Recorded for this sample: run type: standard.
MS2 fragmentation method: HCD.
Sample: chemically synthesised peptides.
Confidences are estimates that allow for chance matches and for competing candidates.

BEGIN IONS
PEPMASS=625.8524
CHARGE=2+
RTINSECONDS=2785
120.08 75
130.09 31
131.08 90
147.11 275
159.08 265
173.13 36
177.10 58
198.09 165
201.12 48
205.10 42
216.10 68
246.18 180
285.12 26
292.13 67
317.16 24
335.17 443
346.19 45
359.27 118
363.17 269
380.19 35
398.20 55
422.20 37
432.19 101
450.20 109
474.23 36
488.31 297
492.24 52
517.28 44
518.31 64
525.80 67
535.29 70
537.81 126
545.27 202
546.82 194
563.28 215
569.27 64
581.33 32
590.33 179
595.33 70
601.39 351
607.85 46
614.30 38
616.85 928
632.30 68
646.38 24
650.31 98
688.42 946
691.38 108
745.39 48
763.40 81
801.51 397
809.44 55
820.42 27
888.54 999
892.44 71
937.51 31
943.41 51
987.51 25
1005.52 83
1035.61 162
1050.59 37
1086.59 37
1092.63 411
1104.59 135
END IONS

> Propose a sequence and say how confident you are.
ASGFSLSLEIVK
Probability: 0.99

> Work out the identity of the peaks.
y1 +K = 147.11 | y2 +V = 246.18 | y3 +I = 359.27 | y4 +E = 488.31 | y5 +L = 601.39 | y6 +S = 688.42 | y7 +L = 801.51 | y8 +S = 888.54 | y9 +F = 1035.61 | y10 +G = 1092.63 | y10++ = 546.82 | y11++ +S = 590.33 | b2 +AS = 159.08 | b3 +G = 216.10 | b4 +F = 363.17 | b5 +S = 450.20 | b6 +L = 563.28 | b7 +S = 650.31 | b8 +L = 763.40 | b9 +E = 892.44 | b10 +I = 1005.52 | b11 +V = 1104.59 | y1-NH3 = 130.09 | y10-H2O++ = 537.81 | y11-H2O++ = 581.33 | b3-H2O = 198.09 | b5-H2O = 432.19 | b6-H2O = 545.27 | b7-H2O = 632.30 | b8-H2O = 745.39 | b10-H2O = 987.51 | b11-H2O = 1086.59 | a2 = 131.08 | a4 = 335.17 | a5 = 422.20 | a6 = 535.29 | precursor-H2O++ = 616.85 | internal-SL-CO = 173.13 | internal-GF-CO = 177.10 | internal-SL = 201.12 | internal-GF = 205.10 | internal-SGF = 292.13 | immonium F = 120.08

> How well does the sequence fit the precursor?
The calculated m/z comes out at 625.8532, for an error of -1.2 ppm.